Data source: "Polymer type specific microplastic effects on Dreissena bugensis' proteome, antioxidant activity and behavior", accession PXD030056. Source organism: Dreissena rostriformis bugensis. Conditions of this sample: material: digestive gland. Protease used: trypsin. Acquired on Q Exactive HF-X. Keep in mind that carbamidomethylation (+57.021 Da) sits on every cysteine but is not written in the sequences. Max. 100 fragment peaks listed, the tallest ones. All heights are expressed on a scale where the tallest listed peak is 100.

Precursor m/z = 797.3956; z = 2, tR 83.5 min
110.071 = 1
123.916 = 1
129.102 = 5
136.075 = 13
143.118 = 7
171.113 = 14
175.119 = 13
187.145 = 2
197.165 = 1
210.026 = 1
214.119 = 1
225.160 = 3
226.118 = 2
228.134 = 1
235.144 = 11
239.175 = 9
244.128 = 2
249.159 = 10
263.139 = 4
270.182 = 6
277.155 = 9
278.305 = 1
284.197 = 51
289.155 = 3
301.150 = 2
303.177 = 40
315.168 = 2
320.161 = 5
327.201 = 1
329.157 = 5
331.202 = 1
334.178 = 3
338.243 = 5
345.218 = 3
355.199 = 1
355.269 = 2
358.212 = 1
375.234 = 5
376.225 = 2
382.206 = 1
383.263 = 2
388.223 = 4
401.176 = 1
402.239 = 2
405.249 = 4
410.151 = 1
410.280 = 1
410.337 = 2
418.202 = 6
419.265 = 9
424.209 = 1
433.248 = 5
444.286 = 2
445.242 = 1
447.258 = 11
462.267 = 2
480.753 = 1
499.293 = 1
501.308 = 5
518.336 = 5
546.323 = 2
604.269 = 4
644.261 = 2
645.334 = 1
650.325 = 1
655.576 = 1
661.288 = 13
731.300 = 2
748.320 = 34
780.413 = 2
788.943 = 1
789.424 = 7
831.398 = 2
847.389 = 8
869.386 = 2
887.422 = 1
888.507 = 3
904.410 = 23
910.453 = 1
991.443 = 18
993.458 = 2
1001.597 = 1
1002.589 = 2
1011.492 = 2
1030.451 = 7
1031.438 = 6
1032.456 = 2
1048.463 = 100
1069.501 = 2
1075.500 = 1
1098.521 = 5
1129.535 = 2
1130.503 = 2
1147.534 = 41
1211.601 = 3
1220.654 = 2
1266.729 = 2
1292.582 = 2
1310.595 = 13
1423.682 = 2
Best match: GLLYVGSGVSGGEDGAR
Confidence: secure, 99%
Mods: none | Formula: C67H108N20O25 | Calculated mass: 1592.7794 Da | Precursor error: -1.8 ppm | Cleavages seen: 13 of 16 | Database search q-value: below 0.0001 | Protein: 6-phosphogluconate dehydrogenase, decarboxylating (DPMN_119591, A0A9D4GMA0) | Location: 122-138
Labelled peaks:
ion	m/z
imm. Y	136.075
a2	143.118
b2	171.113
y1	175.119
int(VGS-H2O)	226.118
int(YV-CO)	235.144
int(VGS)	244.128
int(LY-CO)	249.159
int(YV)	263.139
int(LY)	277.155
b3	284.197
int(VGSG)	301.150
y3	303.177
int(YVG)	320.161
int(LYV)	376.225
y4-NH3	401.176
y4	418.202
a4	419.265
b4	447.258
a5	518.336
b5	546.323
y6	604.269
y7-NH3	644.261
y7	661.288
y8-NH3	731.300
y8	748.320
y9	847.389
y10	904.410
y11	991.443
y12-H2O	1030.451
y12-NH3	1031.438
y12	1048.463
y13-NH3	1130.503
y13	1147.534
y14-H2O	1292.582
y14	1310.595
y15	1423.682